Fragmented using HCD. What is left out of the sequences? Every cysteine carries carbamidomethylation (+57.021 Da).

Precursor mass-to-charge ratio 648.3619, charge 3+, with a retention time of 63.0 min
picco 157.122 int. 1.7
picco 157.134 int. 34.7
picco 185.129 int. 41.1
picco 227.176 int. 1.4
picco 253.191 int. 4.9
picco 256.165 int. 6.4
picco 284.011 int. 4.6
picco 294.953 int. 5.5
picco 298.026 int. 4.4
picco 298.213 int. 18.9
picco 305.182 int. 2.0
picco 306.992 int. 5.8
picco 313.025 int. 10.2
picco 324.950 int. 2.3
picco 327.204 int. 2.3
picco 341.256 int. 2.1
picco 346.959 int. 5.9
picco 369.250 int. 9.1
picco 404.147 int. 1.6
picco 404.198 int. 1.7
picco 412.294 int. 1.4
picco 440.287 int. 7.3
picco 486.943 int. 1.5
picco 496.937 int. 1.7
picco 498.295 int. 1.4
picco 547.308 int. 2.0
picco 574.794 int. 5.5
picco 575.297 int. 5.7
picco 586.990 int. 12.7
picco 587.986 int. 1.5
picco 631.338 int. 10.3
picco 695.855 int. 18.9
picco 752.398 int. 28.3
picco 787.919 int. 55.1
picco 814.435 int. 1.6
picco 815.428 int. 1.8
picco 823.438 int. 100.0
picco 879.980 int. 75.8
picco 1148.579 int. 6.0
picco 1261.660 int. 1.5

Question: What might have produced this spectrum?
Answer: ALIAALELGTAEKDLESAK (near certain, 99%)

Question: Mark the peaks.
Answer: a2 157.134; b2 185.129; LI internal 227.176; IAA internal 256.165; b3 298.213; y3 305.182; a4 341.256; b4 369.250; a5 412.294; b5 440.287; y5 547.308; y11++ 574.794; y11++ isotope 575.297; y17+++ 586.990; y12++ 631.338; y13++ 695.855; y14++ 752.398; y15++ 787.919; y16-H2O++ 814.435; y16++ 823.438; y17++ 879.980; y11 1148.579; y12 1261.660